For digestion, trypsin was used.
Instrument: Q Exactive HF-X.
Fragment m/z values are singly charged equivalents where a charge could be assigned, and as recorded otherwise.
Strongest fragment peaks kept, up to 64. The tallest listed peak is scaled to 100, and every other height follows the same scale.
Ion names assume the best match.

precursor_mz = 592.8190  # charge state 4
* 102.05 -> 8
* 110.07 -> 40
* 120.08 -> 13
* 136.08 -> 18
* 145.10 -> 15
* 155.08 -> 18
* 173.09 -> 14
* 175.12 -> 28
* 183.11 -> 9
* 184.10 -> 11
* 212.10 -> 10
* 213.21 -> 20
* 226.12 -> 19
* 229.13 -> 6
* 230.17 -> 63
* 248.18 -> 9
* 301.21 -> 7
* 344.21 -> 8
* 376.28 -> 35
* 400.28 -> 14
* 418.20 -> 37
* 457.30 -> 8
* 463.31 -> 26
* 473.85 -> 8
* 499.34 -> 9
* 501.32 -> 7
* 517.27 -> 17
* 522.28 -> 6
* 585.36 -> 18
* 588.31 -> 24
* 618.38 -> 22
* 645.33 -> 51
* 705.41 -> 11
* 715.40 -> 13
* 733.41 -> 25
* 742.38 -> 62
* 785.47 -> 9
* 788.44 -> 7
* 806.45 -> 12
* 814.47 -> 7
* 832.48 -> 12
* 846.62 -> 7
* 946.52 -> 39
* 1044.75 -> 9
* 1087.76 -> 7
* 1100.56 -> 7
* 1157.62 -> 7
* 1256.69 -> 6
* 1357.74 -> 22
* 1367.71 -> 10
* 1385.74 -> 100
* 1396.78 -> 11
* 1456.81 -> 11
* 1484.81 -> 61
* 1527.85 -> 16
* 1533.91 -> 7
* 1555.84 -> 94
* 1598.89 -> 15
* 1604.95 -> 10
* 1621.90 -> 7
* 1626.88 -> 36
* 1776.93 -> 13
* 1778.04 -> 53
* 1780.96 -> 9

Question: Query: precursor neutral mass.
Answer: Computed: 2367.247 Da. Method: (m/z − 1.00728) × 4.

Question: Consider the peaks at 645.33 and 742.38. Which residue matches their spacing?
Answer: It works out to 97.05, which fits proline (P) (residue mass 97.05).

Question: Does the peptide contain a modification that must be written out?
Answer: Yes, specifically a TMT 6/10/11-plex tag on the N-terminus.

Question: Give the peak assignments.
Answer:
mz,ion
175.12,y1 +R
418.20,y4 +GGE
517.27,y5 +V
588.31,y6 +A
645.33,y7 +G
742.38,y8 +P
301.21,b1 +[+229.1629]-A
400.28,b2 +V
499.34,b3 +V
785.47,b6 +SQA
1256.69,b9 +WRE
1385.74,b10 +E
1484.81,b11 +V
1555.84,b12 +A
1626.88,b13 +A
1780.96,b15 +PG
1367.71,b10-H2O
1357.74,a10
1456.81,a11
1527.85,a12
1598.89,a13
155.08,PG internal
226.12,APG internal
102.05,E immonium
230.17,cleaved tag

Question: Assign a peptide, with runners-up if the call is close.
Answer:
  [+229.1629]-AVVSQAWREEVAAPGAVGGER [99%]